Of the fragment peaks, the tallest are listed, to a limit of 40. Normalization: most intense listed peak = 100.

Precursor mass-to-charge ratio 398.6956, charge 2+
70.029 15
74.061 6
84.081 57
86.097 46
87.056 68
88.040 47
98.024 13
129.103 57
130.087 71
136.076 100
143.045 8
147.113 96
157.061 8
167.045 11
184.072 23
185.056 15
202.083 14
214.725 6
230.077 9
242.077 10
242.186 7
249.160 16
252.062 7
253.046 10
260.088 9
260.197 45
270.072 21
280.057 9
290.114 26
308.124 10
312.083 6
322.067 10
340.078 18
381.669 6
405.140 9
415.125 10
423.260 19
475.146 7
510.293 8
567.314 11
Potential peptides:
* NDGSYIK, confident, 99%
Mods: none | Calculated mass: 795.3763 Da | Explained intensity: 78% | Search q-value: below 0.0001 | Protein match: Large ribosomal subunit protein uL14 (rplN, Q99S31) | Protein positions: 72-78 | Order not fixed by the main ion series: N1-D2
Annotation:
70.029 15 ?
74.061 6 ?
84.081 57 imm. K-NH3
86.097 46 imm. L/I
87.056 68 a1
88.040 47 imm. D
98.024 13 ?
129.103 57 y1-H2O
130.087 71 y1-NH3
136.076 100 imm. Y
143.045 8 ?
147.113 96 y1
157.061 8 ?
167.045 11 ?
184.072 23 ?
185.056 15 ?
202.083 14 a2
214.725 6 ?
230.077 9 b2
242.077 10 internal DGS-H2O
242.186 7 y2-H2O
249.160 16 ?
252.062 7 ?
253.046 10 ?
260.088 9 internal DGS
260.197 45 y2
270.072 21 b3-NH3
280.057 9 ?
290.114 26 internal GSY-H2O
308.124 10 internal GSY
312.083 6 ?
322.067 10 ?
340.078 18 ?
381.669 6 ?
405.140 9 ?
415.125 10 ?
423.260 19 y3
475.146 7 ?
510.293 8 y4
567.314 11 y5

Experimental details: The analysed material came from Staphylococcus aureus. Sample conditions: strain: SA191REV (sequence type 239); material: cells; medium: LB. The protease here was trypsin. MS instrument: Q Exactive HF.